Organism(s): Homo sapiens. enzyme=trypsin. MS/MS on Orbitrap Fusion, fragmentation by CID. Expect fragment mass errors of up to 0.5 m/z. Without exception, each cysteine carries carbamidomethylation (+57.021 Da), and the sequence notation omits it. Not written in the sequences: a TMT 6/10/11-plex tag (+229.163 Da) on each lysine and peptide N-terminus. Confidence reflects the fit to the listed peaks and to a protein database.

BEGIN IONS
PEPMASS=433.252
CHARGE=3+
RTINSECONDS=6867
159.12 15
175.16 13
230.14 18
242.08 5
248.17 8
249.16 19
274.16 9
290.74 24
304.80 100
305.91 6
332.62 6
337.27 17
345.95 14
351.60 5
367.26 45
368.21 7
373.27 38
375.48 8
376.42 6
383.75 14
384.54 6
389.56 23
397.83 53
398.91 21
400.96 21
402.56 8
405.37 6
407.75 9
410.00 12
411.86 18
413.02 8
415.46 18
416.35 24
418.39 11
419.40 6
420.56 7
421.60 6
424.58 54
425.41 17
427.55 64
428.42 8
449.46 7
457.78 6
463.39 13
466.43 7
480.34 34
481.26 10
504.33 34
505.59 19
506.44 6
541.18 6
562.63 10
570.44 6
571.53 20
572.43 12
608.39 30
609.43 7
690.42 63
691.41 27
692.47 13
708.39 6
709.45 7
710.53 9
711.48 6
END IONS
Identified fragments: y1 = 175.16, y2 = 274.16, y3 = 373.27, y4 = 504.33, y5 = 690.42, y5++ = 345.95, y6++ = 410.00, y7++ = 466.43, b1 = 367.26, b2 = 480.34, b3 = 608.39, b3++ = 304.80, b4++ = 397.83, b5++ = 463.39, b7++ = 562.63, precursor-H2O+++ = 427.55, imm W = 159.12, b1 isotope = 368.21, b2 isotope = 481.26, b3 isotope = 609.43, y5 isotope = 691.41
Best candidate: HLQWMVVR
P(correct): 0.99
Other contenders: n/a
PTMs: only the fixed ones
Molecular formula: C57[13C]4H97N16[15N]O12S
Calculated mass: 1296.7328 Da
Intensity explained: 53%
Bonds covered: 7 of 7
Protein match: Large ribosomal subunit protein eL28 (RPL28, P46779)
Residues: 4-11
Order not shown by the fragments: none